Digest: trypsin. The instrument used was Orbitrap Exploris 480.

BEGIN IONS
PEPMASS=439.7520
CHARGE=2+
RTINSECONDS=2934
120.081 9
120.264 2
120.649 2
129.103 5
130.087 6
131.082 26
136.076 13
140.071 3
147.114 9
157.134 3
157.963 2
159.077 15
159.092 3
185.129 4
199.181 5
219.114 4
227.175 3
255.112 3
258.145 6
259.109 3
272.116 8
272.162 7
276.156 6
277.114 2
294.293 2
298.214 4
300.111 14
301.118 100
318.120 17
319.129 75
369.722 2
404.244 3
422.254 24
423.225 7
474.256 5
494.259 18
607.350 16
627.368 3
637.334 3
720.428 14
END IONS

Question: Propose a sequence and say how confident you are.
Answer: SALIAFEK
Assignment confidence: almost certain, 99%
Other contenders: nothing close

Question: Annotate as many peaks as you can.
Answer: immonium F 120.08, y1-H2O 129.10, y1-NH3 130.09, a2 131.08, y1 147.11, b2 159.08, y2-H2O 258.15, b3 272.16, y2 276.16, ALI internal 298.21, y3 423.23, y4 494.26, y5 607.35, y6 720.43

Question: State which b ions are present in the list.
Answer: b2 and b3.

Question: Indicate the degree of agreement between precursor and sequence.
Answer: Using the theoretical m/z of 439.7527, one obtains an error of -1.7 ppm.

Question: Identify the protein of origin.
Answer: adenosine deaminase (AO090011000062, Q2U1E5, Aspergillus oryzae), residues 37 to 44.

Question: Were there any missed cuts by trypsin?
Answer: None present.